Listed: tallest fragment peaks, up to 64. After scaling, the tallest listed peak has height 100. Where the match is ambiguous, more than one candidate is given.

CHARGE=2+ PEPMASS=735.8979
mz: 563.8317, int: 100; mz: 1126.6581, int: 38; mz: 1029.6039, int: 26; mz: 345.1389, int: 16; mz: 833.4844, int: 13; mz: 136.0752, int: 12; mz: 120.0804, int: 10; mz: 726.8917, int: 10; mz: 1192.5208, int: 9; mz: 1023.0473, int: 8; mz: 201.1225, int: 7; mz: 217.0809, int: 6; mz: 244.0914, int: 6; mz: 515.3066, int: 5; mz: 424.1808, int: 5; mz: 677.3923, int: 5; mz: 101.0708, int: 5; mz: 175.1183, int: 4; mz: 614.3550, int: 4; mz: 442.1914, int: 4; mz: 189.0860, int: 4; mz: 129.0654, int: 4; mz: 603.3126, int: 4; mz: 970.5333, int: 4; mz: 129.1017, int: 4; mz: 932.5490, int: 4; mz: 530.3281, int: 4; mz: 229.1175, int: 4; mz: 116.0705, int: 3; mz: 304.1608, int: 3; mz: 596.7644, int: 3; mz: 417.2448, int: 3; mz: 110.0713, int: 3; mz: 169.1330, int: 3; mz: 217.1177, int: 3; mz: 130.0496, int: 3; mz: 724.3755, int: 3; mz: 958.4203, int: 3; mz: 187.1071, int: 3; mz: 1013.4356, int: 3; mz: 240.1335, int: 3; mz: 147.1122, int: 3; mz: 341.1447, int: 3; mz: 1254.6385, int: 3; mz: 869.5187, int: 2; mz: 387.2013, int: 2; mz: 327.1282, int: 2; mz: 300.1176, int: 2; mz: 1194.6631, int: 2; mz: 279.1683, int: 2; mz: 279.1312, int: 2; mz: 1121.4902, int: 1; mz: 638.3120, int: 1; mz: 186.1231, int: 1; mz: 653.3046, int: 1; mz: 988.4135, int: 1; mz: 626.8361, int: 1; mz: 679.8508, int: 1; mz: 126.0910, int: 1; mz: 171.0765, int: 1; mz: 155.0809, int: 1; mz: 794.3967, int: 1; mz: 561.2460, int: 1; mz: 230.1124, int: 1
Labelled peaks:
m/z 175.1183: y1
m/z 304.1608: y2
m/z 417.2448: y3
m/z 530.3281: y4
m/z 677.3923: y5
m/z 833.4844: y7
m/z 932.5490: y8
m/z 1029.6039: y9
m/z 515.3066: y9^2
m/z 1126.6581: y10
m/z 563.8317: y10^2
m/z 614.3550: y11^2
m/z 129.0654: b2
m/z 244.0914: b3
m/z 345.1389: b4
m/z 442.1914: b5
m/z 638.3120: b7
m/z 794.3967: b9
m/z 327.1282: b4-18
m/z 424.1808: b5-18
m/z 101.0708: a2
m/z 726.8917: p-18^2
m/z 189.0860: internal DT-28
m/z 217.0809: internal DT
m/z 120.0804: F immonium
Proposed sequence: GADTPPVGVFIIER
Probability correct: 99%
Competing matches: none
Modified residues: none
Monoisotopic mass: 1469.7878 Da
Intensity explained: 71%
From protein: Cadherin-1 (CDH1, P12830)
Position in protein: 196-209
Organism: Homo sapiens
Precursor neutral mass: 1469.781 Da
Order taken from the database: G1-A2, G8-V9

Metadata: The sample comes from Homo sapiens. Sample conditions: material: urine. MS/MS fragmentation: HCD.